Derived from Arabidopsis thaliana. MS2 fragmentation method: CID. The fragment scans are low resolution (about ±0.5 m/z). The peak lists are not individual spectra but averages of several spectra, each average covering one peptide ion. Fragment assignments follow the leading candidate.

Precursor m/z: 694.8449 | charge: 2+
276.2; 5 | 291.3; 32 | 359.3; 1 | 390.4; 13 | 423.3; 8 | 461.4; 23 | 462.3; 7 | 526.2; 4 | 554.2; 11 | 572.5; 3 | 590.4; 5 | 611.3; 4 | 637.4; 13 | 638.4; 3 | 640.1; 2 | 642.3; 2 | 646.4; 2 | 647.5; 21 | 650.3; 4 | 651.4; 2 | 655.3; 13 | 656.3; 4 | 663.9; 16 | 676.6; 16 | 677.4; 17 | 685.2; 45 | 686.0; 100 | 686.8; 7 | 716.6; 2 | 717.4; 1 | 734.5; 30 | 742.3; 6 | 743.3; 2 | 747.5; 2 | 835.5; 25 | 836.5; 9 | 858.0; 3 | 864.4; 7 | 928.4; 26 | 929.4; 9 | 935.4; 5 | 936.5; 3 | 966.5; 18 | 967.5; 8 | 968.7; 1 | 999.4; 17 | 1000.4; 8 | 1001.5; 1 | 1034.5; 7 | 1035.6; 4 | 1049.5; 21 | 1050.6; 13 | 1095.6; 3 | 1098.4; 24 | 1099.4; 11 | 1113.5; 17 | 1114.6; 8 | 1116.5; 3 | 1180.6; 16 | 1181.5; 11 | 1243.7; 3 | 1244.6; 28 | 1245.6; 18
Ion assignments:
ion	m/z
y1	291.3
y2	390.4
y3	461.4
y4	590.4
y5	647.5
y6	734.5
y7	835.5
y8	966.5
y9	1113.5
b1	276.2
b2	423.3
b3	554.2
b4	655.3
b5	742.3
b7	928.4
b8	999.4
b9	1098.4
y4-H2O	572.5
y9-H2O	1095.6
a3	526.2
prec-H2O^2	686.0
y3 M+1	462.3
b4 M+1	656.3
b5 M+1	743.3
y7 M+1	836.5
b7 M+1	929.4
y8 M+1	967.5
b8 M+1	1000.4
b9 M+1	1099.4
y9 M+1	1114.6
Putative peptide: [iTRAQ4plex]-MM[Oxidation]MTSGEAVK[iTRAQ4plex]
Confidence: 98%
Chemical formula: C51[13C]6H101N13[15N]2O18S3
Cleavages seen: 9 of 9
Residues the ladder does not order: none